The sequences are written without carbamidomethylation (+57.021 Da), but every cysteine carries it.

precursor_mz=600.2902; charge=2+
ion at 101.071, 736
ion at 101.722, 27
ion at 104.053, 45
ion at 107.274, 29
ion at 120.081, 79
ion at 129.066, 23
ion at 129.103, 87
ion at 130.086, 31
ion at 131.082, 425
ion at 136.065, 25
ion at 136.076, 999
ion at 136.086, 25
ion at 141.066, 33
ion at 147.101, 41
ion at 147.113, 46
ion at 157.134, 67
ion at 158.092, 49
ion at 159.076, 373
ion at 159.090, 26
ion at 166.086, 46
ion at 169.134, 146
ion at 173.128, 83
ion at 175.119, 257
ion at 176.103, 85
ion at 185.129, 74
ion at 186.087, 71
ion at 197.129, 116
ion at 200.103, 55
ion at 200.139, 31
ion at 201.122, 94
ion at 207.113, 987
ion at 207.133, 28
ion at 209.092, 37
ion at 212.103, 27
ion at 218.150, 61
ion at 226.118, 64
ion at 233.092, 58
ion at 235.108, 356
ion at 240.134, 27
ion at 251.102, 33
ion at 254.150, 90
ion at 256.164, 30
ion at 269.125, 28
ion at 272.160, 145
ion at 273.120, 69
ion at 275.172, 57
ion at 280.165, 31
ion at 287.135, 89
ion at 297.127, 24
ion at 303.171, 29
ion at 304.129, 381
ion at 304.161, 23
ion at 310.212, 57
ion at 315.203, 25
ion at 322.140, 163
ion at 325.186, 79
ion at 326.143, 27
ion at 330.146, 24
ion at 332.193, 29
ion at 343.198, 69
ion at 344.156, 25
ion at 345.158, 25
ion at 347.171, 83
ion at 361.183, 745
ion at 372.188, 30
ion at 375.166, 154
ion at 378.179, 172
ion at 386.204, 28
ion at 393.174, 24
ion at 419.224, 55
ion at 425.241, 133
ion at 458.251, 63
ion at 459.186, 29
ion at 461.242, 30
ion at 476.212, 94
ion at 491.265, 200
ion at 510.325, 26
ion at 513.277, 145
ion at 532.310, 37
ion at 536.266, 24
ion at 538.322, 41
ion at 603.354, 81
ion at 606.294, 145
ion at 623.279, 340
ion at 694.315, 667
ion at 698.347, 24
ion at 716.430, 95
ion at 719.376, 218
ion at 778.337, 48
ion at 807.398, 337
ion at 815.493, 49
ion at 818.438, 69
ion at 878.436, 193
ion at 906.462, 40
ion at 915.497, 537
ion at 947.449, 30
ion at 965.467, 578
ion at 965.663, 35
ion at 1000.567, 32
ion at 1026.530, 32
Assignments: 120.081 imm(F), 131.082 int. SA-28, 136.076 imm(Y), 141.066 int. SA-18, 157.134 int. AL-28, 158.092 y1-17, 159.076 int. SA, 175.119 y1, 185.129 int. AL, 207.113 a2, 233.092 int. YS-18, 235.108 b2, 251.102 int. YS, 254.150 int. SAL-18, 256.164 int. ALA, 272.160 int. SAL, 287.135 y2-17, 304.129 b3-18, 304.161 y2, 322.140 b3, 343.198 int. SALA, 344.156 y3-17, 361.183 y3, 375.166 b4-18, 393.174 b4, 459.186 y4-17, 476.212 y4, 623.279 y5, 694.315 y6, 807.398 y7, 878.436 y8, 947.449 y9-18, 965.467 y9
Proposed sequence: AYSALAFDGER
Estimated confidence: 99%
Molecular formula: C53H78N14O18
Monoisotopic mass: 1198.5619 Da
Mass error: +3.3 ppm
Bonds covered: 9 of 10
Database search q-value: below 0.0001
Neutral mass: 1198.566 Da
Residues the ladder does not order: A1-Y2
Probably mixed in: LSGQVLALSNAK (2+), giving 147.113 y1, 201.122 b2, 218.150 y2, 332.193 y3, 386.204 b4, 419.224 y4, 532.310 y5, 716.430 y7, 815.493 y8

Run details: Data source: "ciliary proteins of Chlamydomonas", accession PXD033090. The sample material stems from Chlamydomonas reinhardtii. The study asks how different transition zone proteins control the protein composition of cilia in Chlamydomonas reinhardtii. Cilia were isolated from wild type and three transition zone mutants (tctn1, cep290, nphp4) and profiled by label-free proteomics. Sample details: strain: 21gr (CC-1690, mt+); genotype: wild type; material: cilia. The sample was digested using trypsin. MS2 spectra: HCD, acquired on Q Exactive HF.